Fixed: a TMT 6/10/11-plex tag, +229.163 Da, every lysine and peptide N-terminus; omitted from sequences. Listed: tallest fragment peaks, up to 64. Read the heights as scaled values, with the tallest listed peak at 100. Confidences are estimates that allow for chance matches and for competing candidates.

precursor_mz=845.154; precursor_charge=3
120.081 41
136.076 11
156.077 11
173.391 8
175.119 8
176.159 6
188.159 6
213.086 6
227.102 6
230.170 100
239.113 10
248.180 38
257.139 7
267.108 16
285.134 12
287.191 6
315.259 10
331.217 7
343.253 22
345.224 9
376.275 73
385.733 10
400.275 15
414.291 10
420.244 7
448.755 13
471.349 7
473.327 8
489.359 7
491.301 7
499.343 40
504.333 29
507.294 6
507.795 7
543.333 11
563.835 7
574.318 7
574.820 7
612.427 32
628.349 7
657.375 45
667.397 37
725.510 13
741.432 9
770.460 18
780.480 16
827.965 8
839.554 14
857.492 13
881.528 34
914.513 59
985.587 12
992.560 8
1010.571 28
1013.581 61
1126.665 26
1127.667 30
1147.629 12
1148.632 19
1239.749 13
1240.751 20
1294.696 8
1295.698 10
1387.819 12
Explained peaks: 376.275 is y1 +K, 504.333 is y2 +Q, 667.397 is y3 +Y, 780.480 is y4 +L, 881.528 is y5 +T, 1010.571 is y6 +E, 1147.629 is y7 +H, 574.318 is y7^2, 1294.696 is y8 +F, 343.253 is b1 +L, 414.291 is b2 +A, 543.333 is b3 +E, 657.375 is b4 +N, 770.460 is b5 +I, 857.492 is b6 +S, 914.513 is b7 +G, 1013.581 is b8 +V, 1126.665 is b9 +I, 1239.749 is b10 +L, 992.560 is y6-18, 315.259 is a1, 985.587 is a8, 239.113 is HE-28 internal, 257.139 is FH-28 internal, 267.108 is HE internal, 285.134 is FH internal, 120.081 is imm. F, 136.076 is imm. Y, 230.170 is intact tag, 574.820 is y7^2 M+1, 1127.667 is b9 M+1, 1295.698 is y8 M+1
Candidate: LAENISGVILFHETLYQK - secure
Mods: only the fixed ones; Share of listed intensity explained: 68%; Bond coverage: 17 of 17; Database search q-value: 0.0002

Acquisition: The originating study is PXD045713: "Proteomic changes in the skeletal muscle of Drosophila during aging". The sample originates from Drosophila melanogaster. Conditions of this sample: run type: fraction series; strain: w1118; material: thorax (skeletal muscle), male; mixed conditions: age 1 week and 8 weeks; fraction: 9. enzyme=trypsin. MS2 spectra: HCD, acquired on Orbitrap Fusion.